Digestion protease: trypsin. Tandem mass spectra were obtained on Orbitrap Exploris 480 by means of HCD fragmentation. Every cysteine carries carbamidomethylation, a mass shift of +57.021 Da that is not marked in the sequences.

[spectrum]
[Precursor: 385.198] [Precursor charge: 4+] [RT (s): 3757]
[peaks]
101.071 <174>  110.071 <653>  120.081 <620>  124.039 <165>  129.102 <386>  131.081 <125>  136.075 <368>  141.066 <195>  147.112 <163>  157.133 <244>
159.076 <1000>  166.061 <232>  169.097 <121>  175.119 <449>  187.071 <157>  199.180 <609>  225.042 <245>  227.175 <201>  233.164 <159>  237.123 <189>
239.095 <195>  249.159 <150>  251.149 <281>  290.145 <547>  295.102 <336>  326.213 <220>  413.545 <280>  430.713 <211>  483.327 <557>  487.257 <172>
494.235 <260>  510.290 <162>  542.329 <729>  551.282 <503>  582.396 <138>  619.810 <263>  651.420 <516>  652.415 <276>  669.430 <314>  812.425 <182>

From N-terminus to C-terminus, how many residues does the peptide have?
The peptide has 13 residues.

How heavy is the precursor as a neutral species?
The expression (m/z − 1.00728) × 4 evaluates to 1536.763 Da.

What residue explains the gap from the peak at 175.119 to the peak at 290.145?
A difference of 115.026 is observed; it matches aspartate (D), residue mass 115.027.

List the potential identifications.
  DAIHQILRGEDDR (prob. 99%)

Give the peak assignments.
101.071 imm. Q
110.071 imm. H
159.076 a2
175.119 y1
187.071 b2
290.145 y2
413.545 y10+++
430.713 y7++
487.257 y8++
551.282 y9++
619.810 y10++